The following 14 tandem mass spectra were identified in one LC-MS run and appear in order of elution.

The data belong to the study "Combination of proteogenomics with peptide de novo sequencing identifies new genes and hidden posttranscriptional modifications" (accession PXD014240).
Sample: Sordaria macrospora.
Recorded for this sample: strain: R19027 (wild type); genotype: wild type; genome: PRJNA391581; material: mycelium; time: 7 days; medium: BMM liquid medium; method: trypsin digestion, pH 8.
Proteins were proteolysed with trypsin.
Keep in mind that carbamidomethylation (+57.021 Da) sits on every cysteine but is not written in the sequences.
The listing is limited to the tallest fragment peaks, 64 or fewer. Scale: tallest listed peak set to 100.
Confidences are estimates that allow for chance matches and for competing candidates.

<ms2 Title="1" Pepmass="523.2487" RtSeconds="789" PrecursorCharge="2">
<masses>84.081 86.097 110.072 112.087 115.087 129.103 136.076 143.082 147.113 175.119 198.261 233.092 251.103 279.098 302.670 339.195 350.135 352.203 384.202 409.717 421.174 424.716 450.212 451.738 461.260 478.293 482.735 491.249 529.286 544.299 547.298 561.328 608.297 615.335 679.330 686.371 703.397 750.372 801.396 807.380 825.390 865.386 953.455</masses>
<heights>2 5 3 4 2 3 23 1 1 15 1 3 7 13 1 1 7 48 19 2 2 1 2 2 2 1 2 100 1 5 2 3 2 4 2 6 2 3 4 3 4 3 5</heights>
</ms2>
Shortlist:
1) YDAAM(ox)FRR | high, 99%
Modified residues: oxidation on M5
Monoisotopic mass: 1044.4811 Da
Bonds covered: 5 of 7
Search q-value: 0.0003
Peak assignments:
immonium R-17: 112.087
immonium Y: 136.076
y1: 175.119
a2: 251.103
b2: 279.098
b3: 350.135
y6-64^2+: 352.203
y6^2+: 384.202
b4: 421.174
y3-17: 461.260
y3: 478.293
prec-64^2+: 491.249
y4-64: 561.328
y4-17: 608.297
y5-17: 679.330
y6-64: 703.397
y6-17: 750.372
b7-64: 807.380

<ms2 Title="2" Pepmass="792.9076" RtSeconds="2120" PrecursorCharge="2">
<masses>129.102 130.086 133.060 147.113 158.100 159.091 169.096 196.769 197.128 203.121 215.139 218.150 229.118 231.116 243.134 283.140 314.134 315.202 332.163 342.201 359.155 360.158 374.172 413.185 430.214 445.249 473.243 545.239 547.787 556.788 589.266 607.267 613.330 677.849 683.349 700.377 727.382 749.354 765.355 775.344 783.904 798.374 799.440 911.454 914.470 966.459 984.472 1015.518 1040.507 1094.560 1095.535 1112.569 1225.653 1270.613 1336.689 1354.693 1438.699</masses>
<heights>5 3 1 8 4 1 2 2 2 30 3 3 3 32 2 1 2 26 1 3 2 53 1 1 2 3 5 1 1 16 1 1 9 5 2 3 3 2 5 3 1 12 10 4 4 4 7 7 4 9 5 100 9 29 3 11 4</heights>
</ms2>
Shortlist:
1) MVELPTDVNRDPAK | high, 99%
Modified residues: none
Monoisotopic mass: 1583.7977 Da
Bonds covered: 11 of 13
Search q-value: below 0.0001
Peak assignments:
y1-18: 129.102
y1-17: 130.086
y1: 147.113
int. PA: 169.096
a2: 203.121
int. EL-28: 215.139
y2: 218.150
int. VE: 229.118
b2: 231.116
int. EL: 243.134
int. PTD: 314.134
y3: 315.202
a3: 332.163
int. VEL: 342.201
b3: 360.158
a4: 445.249
b4: 473.243
y10-18^2+: 547.787
y10^2+: 556.788
y11^2+: 613.330
y12^2+: 677.849
y6-17: 683.349
y6: 700.377
y13^2+: 727.382
prec-18^2+: 783.904
y7: 799.440
y8: 914.470
y9: 1015.518
y10-18: 1094.560
y10-17: 1095.535
y10: 1112.569
y11: 1225.653
b11: 1270.613
y12-18: 1336.689
y12: 1354.693
b13: 1438.699

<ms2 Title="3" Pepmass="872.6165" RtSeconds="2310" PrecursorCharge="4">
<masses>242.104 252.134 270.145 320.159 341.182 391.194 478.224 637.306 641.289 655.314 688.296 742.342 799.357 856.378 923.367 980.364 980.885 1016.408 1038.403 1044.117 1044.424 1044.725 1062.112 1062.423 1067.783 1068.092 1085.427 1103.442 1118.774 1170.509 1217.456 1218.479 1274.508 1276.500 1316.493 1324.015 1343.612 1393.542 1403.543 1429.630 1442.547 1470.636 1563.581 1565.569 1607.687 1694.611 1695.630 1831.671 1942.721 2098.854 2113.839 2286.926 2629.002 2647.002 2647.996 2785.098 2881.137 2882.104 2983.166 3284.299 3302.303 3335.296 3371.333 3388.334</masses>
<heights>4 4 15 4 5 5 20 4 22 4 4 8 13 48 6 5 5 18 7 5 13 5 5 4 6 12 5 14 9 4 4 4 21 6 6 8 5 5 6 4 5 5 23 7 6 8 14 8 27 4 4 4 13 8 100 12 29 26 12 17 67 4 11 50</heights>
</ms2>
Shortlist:
1) VSTAFTPHPCTTIDQHMCEGNSCGGTYSTDR | high, 99%
Modified residues: only the fixed ones
Monoisotopic mass: 3486.4333 Da
Bonds covered: 17 of 30
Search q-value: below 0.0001
Peak assignments:
b3-18: 270.145
int. TAF: 320.159
b4-18: 341.182
y3: 391.194
y4: 478.224
y5: 641.289
int. PCTTID: 688.296
y6: 742.342
y7: 799.357
y8: 856.378
y17^2+: 980.364
y9: 1016.408
y10-18: 1085.427
y10: 1103.442
y12: 1274.508
y23^2+: 1324.015
y13: 1403.543
y14: 1563.581
y15: 1694.611
y16: 1831.671
y17-17: 1942.721
y23-18: 2629.002
y23: 2647.002
y25: 2881.137
y29-17: 3284.299
y30-17: 3371.333
y30: 3388.334

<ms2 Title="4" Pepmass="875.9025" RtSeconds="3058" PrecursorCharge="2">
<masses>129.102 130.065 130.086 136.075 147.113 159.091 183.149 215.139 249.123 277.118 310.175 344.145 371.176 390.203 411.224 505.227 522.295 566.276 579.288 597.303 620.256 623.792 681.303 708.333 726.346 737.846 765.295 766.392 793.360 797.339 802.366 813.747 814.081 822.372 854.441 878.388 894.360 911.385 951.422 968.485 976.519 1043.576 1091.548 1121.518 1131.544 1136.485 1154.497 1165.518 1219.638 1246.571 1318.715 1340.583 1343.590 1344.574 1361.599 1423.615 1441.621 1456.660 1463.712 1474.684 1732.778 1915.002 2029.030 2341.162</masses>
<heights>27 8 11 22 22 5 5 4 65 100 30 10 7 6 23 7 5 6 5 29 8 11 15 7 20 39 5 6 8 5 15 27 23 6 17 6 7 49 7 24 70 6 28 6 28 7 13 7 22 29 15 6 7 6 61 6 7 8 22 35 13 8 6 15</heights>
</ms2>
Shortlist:
1) FEIDDYNKEWTYK | high, 99%
Modified residues: none
Monoisotopic mass: 1749.7886 Da
Bonds covered: 12 of 12
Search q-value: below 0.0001
Peak assignments:
y1-18: 129.102
y1-17: 130.086
immonium Y: 136.075
y1: 147.113
immonium W: 159.091
a2: 249.123
b2: 277.118
y2: 310.175
int. IDD: 344.145
b3: 390.203
y3: 411.224
b4: 505.227
y8^2+: 566.276
y4-18: 579.288
y4: 597.303
b5: 620.256
y9^2+: 623.792
y10^2+: 681.303
y5-18: 708.333
y5: 726.346
y11^2+: 737.846
y12-18^2+: 793.360
y12^2+: 802.366
y6: 854.441
y7: 968.485
y8: 1131.544
b9-18: 1136.485
b9: 1154.497
y9: 1246.571
b10: 1340.583
y10-18: 1343.590
y10-17: 1344.574
y10: 1361.599
b11-18: 1423.615
b11: 1441.621
y11-18: 1456.660
y11: 1474.684

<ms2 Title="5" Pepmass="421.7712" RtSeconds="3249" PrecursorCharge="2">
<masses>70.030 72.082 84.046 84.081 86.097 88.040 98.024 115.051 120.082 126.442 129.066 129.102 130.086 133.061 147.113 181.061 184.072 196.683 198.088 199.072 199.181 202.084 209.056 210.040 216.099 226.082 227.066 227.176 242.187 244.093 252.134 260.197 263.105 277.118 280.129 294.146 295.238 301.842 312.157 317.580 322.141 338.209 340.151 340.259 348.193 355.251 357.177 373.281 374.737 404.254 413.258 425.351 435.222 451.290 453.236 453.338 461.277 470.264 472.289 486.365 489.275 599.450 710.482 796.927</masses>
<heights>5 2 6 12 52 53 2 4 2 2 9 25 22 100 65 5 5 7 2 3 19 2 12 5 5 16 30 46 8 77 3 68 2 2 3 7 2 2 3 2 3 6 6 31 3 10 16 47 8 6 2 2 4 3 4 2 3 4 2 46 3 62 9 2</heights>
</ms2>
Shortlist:
1) DQLLLLK | high, 99%
Modified residues: none
Monoisotopic mass: 841.5273 Da
Bonds covered: 5 of 6
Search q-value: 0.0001
Peak assignments:
immonium Q-17: 84.046
immonium K-17: 84.081
immonium L/I: 86.097
a1: 88.040
y1-18: 129.102
y1-17: 130.086
y1: 147.113
int. LL-28: 199.181
a2: 216.099
b2-18: 226.082
b2-17: 227.066
int. LL: 227.176
y2-18: 242.187
b2: 244.093
y2: 260.197
b3-17: 340.151
int. LLL: 340.259
b3: 357.177
y3: 373.281
prec-17^2+: 413.258
b4-17: 453.236
b4: 470.264
y4: 486.365
y5: 599.450
y6-17: 710.482

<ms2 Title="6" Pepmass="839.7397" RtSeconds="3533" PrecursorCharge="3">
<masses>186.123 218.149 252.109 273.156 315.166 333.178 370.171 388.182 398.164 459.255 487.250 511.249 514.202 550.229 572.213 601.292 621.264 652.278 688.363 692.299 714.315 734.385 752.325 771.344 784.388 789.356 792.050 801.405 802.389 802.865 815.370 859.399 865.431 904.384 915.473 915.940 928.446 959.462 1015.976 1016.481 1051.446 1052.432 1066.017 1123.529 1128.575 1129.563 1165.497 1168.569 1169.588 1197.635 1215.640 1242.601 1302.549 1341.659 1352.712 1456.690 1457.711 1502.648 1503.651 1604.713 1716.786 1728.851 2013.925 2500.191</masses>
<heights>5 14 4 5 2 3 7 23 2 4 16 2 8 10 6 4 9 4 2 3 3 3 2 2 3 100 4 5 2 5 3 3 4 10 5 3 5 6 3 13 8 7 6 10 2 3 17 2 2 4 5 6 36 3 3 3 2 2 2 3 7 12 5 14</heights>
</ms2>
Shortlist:
1) SGKDVNSILTSIHNFDPAAGCDAK | high, 99%
Modified residues: only the fixed ones
Monoisotopic mass: 2516.1966 Da
Bonds covered: 16 of 23
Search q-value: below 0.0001
Peak assignments:
int. GK: 186.123
y2: 218.149
int. HN: 252.109
b3: 273.156
y3-18: 315.166
y3: 333.178
b4-18: 370.171
b4: 388.182
a5: 459.255
b5: 487.250
int. HNFD: 514.202
y5: 550.229
int. PAAGCD: 572.213
b6: 601.292
y6: 621.264
y7: 692.299
y8-18: 771.344
b8-17: 784.388
y8: 789.356
b8: 801.405
y9: 904.384
y19^2+: 1015.976
y10: 1051.446
y11: 1165.497
b12-18: 1197.635
b12: 1215.640
y12: 1302.549
b13: 1352.712
y14: 1502.648
y14 isotope: 1503.651
y16: 1716.786
b16: 1728.851
y19-17: 2013.925

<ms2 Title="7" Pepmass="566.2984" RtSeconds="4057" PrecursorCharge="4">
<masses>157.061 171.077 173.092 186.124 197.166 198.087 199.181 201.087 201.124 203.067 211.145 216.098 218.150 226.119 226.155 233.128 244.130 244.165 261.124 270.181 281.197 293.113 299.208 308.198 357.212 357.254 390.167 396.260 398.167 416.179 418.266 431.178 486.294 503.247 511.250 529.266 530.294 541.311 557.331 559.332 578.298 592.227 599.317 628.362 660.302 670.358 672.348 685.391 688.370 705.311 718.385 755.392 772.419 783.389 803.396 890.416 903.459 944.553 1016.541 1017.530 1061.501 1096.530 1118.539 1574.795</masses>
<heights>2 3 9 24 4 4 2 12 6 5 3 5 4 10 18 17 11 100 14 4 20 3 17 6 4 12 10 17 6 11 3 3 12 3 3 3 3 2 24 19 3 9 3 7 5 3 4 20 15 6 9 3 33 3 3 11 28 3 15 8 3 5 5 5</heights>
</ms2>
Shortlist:
1) GKLPYESDIDKLMSGAAEIPK | high, 99%
Modified residues: none
Monoisotopic mass: 2261.1613 Da
Bonds covered: 16 of 20
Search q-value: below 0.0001
Peak assignments:
int. AE-28: 173.092
b2: 186.124
int. SGA-18: 198.087
int. AE: 201.087
int. SD: 203.067
int. LP: 211.145
int. SGA: 216.098
y2-18: 226.155
int. PY-28: 233.128
int. DK: 244.130
y2: 244.165
int. PY: 261.124
b3-18: 281.197
int. YE: 293.113
b3: 299.208
int. IDK: 357.212
y3: 357.254
int. PYE: 390.167
b4: 396.260
int. SDID: 431.178
y4: 486.294
int. LPYE: 503.247
b5-18: 541.311
y5: 557.331
b5: 559.332
int. PYESD: 592.227
y6: 628.362
b6-18: 670.358
y7: 685.391
b6: 688.370
int. PYESDI: 705.311
y8-17: 755.392
y8: 772.419
b8: 890.416
y9: 903.459
y10: 1016.541
b10: 1118.539
y15: 1574.795

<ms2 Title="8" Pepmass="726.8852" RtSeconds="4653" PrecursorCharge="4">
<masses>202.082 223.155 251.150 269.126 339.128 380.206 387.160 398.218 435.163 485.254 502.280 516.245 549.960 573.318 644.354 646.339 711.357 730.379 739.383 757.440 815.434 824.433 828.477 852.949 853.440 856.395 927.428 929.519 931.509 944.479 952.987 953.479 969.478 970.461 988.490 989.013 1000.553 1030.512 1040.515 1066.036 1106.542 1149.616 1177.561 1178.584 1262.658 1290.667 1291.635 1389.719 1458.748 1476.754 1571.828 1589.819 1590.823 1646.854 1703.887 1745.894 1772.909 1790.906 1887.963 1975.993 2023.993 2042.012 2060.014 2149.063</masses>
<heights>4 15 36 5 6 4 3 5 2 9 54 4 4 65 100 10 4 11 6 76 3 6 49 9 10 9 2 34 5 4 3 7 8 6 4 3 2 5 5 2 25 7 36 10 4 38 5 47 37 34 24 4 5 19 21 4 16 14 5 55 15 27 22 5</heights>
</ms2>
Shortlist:
1) HLFSQDQIHAIVSLGGSNATALAAPVMR | high, 99%
Modified residues: none
Monoisotopic mass: 2903.5076 Da
Bonds covered: 21 of 27
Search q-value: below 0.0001
Peak assignments:
int. SN: 202.082
a2: 223.155
b2: 251.150
b3-18: 380.206
b3: 398.218
b4: 485.254
y4: 502.280
y5: 573.318
y6: 644.354
b13-17^2+: 730.379
y7: 757.440
b15-17^2+: 815.434
y8: 828.477
b7: 856.395
y9: 929.519
b18-17^2+: 944.479
b18^2+: 952.987
b8: 969.478
b19^2+: 988.490
y10: 1000.553
b20-17^2+: 1030.512
b21-17^2+: 1066.036
b9: 1106.542
b10: 1177.561
a11: 1262.658
b11: 1290.667
b12: 1389.719
b13-18: 1458.748
b13: 1476.754
b14-18: 1571.828
b14: 1589.819
b14 isotope: 1590.823
b15: 1646.854
b16: 1703.887
b17-18: 1772.909
b17: 1790.906
b18-17: 1887.963
b19: 1975.993
b20-17: 2060.014

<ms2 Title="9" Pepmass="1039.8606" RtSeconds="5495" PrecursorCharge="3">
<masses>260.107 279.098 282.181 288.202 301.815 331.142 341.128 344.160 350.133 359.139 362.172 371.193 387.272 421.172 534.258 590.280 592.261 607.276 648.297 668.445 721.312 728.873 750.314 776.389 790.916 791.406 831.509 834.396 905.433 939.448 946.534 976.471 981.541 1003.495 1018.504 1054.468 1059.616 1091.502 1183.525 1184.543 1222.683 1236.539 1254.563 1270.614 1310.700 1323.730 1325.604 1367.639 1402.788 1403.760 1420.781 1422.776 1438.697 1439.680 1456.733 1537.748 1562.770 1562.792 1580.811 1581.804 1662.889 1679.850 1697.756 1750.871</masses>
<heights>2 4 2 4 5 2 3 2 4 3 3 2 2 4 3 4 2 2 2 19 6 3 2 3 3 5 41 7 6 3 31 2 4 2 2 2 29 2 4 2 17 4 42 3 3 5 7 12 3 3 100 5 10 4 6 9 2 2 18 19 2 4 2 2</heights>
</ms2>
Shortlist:
1) YDAAINKYDEAIAVCPTYLDYPLAVLR | high, 99%
Modified residues: only the fixed ones
Monoisotopic mass: 3116.5529 Da
Bonds covered: 22 of 26
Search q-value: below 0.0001
Peak assignments:
int. VC: 260.107
b2: 279.098
int. PLA: 282.181
y2: 288.202
int. AVC: 331.142
int. CPT-18: 341.128
int. PTY-18: 344.160
b3: 350.133
int. CPT: 359.139
int. PTY: 362.172
int. DAAI: 371.193
y3: 387.272
b4: 421.172
b5: 534.258
int. PTYLD: 590.280
b10^2+: 592.261
b6: 648.297
y6: 668.445
b7: 776.389
y13^2+: 790.916
y7: 831.509
b8: 939.448
y8: 946.534
b9: 1054.468
y9: 1059.616
b10: 1183.525
y10: 1222.683
b11-18: 1236.539
b11: 1254.563
y11: 1323.730
b12: 1367.639
y12-18: 1402.788
y12-17: 1403.760
y12: 1420.781
b13: 1438.697
b14: 1537.748
y13-18: 1562.792
y13: 1580.811
y13 isotope: 1581.804

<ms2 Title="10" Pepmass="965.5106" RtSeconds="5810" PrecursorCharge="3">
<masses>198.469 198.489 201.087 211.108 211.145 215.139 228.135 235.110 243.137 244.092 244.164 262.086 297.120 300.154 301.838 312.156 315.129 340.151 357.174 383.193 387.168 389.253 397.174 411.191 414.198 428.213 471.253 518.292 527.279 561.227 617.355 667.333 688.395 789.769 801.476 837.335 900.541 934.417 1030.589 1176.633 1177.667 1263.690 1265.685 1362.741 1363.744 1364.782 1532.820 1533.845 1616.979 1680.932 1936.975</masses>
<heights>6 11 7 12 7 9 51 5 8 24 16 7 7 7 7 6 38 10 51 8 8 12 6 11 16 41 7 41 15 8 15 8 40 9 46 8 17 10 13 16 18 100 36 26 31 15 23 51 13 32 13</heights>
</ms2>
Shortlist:
1) LNEAVANM(ox)VEQFGLVSFEVLAVENKK | fairly high, 90%
Modified residues: oxidation on M8
Monoisotopic mass: 2893.4895 Da
Bonds covered: 13 of 25
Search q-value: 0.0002
Peak assignments:
int. EA: 201.087
b2-17: 211.108
b2: 228.135
int. NE: 244.092
int. NM(ox): 262.086
int. EAV: 300.154
int. NEA: 315.129
b3-17: 340.151
b3: 357.174
y3: 389.253
b4-17: 411.191
int. NEAV: 414.198
b4: 428.213
int. VENK: 471.253
y4: 518.292
b5: 527.279
y5: 617.355
y6: 688.395
y7: 801.476
y8: 900.541
y10: 1176.633
y11: 1263.690
y12: 1362.741
y12 isotope: 1363.744

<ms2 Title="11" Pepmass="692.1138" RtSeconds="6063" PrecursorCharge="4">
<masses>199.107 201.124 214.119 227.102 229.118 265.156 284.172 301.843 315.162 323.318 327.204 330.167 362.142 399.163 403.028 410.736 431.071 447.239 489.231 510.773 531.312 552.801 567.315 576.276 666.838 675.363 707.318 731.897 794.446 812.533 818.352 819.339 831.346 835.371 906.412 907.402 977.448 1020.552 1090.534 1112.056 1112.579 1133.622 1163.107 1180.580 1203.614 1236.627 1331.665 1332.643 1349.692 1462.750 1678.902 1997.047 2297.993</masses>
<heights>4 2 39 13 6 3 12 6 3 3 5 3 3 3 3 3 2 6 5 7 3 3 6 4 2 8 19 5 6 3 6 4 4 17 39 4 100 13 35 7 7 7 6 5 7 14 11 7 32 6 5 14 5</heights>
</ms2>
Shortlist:
1) NVLDTPEPLRNLAELIAAQMEYHK | high, 99%
Modified residues: none
Monoisotopic mass: 2764.4218 Da
Bonds covered: 13 of 23
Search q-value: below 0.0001
Peak assignments:
int. TP: 199.107
int. LD-28: 201.124
b2: 214.119
int. PE: 227.102
int. LD: 229.118
y2: 284.172
b3: 327.204
int. LDT: 330.167
y3: 447.239
y8^2+: 489.231
y4: 576.276
y11^2+: 666.838
y5: 707.318
y6-17: 818.352
y6: 835.371
y7: 906.412
y8: 977.448
y9: 1090.534
y10: 1203.614
y11: 1332.643
y17: 1997.047

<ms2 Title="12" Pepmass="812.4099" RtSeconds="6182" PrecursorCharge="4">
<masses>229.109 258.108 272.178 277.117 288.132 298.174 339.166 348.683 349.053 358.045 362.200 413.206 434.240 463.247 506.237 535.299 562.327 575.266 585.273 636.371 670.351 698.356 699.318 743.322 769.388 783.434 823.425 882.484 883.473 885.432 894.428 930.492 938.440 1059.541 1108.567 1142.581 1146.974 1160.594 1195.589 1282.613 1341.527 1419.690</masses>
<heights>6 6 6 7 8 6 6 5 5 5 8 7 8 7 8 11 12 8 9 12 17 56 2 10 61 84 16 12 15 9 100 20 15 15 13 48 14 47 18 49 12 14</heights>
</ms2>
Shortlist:
1) FPPGSIALFETWIPAAEHSSGLDNFVTSGAK | fairly high, 95%
Modified residues: none
Monoisotopic mass: 3245.6033 Da
Bonds covered: 14 of 30
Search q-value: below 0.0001
Peak assignments:
int. FE: 277.117
int. TW: 288.132
int. PPGS: 339.166
y4: 362.200
y5: 463.247
b7: 670.351
b8: 783.434
y8: 823.425
y18-18^2+: 885.432
y18^2+: 894.428
b9: 930.492
y9: 938.440
b10: 1059.541
y11: 1108.567
b11-18: 1142.581
b11: 1160.594
y12: 1195.589
y13: 1282.613
y14: 1419.690

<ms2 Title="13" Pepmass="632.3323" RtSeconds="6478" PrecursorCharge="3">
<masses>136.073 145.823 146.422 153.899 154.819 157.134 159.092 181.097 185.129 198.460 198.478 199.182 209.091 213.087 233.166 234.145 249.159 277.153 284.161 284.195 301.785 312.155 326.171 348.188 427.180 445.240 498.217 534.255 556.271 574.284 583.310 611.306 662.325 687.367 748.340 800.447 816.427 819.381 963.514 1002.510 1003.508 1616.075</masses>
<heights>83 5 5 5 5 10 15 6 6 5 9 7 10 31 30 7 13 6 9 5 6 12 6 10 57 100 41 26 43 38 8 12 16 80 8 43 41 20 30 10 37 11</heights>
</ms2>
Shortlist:
1) (pyro)-QPIPDVDAIYLIEPNSK | high, 99%
Modified residues: cyclisation to pyroglutamate on the N-terminus
Monoisotopic mass: 1893.9724 Da
Bonds covered: 10 of 16
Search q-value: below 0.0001
Peak assignments:
immonium Y: 136.073
int. AI-28: 157.134
a2: 181.097
int. AI: 185.129
b2: 209.091
int. PD: 213.087
y2: 234.145
int. IY-28: 249.159
int. IY: 277.153
int. PDV: 312.155
int. IPD: 326.171
y3: 348.188
int. PDVD: 427.180
y4: 445.240
int. PDVDA: 498.217
b5: 534.255
y5-18: 556.271
y5: 574.284
int. PDVDAI: 611.306
y6: 687.367
y7: 800.447
b8: 819.381
y8: 963.514

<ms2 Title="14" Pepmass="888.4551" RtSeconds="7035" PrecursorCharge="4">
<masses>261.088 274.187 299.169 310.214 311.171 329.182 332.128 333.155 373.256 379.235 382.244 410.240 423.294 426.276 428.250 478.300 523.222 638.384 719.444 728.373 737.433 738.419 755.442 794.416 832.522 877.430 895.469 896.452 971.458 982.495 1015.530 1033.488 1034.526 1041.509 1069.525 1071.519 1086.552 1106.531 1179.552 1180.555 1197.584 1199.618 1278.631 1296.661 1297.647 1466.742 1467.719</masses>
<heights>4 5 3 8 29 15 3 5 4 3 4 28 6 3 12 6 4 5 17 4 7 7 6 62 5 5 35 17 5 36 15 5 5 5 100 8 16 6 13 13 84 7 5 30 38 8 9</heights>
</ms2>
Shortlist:
1) IQSVPLVIGQFMEAIDQNTGIVQSSTGSNYVVR | fairly high, 90%
Modified residues: none
Monoisotopic mass: 3549.8137 Da
Bonds covered: 12 of 32
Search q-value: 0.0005
Peak assignments:
int. ME: 261.088
y2: 274.187
int. IGQ: 299.169
int. VPL: 310.214
b3-18: 311.171
b3: 329.182
int. MEA: 332.128
int. GQF: 333.155
y3: 373.256
b4-18: 410.240
int. PLVI: 423.294
b4: 428.250
b6: 638.384
b7-18: 719.444
y7: 794.416
b8-18: 832.522
y8: 895.469
y17-18^2+: 896.452
y9: 982.495
y10: 1069.525
y11-17: 1180.555
y11: 1197.584
y12-18: 1278.631
y12: 1296.661
y14: 1466.742